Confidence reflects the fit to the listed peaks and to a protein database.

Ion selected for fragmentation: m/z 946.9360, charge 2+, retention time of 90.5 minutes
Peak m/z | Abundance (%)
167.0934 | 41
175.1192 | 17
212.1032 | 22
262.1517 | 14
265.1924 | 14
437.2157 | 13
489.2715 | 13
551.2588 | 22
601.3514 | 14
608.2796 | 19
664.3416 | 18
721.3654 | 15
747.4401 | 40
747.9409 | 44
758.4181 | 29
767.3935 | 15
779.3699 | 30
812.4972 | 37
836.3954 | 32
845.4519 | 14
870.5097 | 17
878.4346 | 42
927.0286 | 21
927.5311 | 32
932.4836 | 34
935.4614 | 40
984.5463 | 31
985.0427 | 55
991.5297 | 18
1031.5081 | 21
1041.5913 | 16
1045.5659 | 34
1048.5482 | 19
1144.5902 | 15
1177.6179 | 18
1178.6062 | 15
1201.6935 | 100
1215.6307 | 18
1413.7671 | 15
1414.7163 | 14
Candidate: M(+15.99)TDQE(+57.02)AIQDLWQWR (long shot, 20%); (+57.02)-M(+15.99)TDQEAIQDLWQWR (long shot, 10%); M(+15.99)TD(+57.02)QEAIQDLWQWR (long shot, 5%)
Measured neutral mass: 1891.857 Da
Fragment assignments for the first candidate: 1031.5081 is y7; 1215.6307 is y9; 175.1192 is y1; 1144.5902 is y8

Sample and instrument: The sample originates from Homo sapiens. Experimental condition: material: anti-Flag immunoprecipitate from whole-cell lysate; extract: Flag affinity pull-down, SDS-PAGE gel bands. Digestion: trypsin. Acquired on Q Exactive HF with HCD.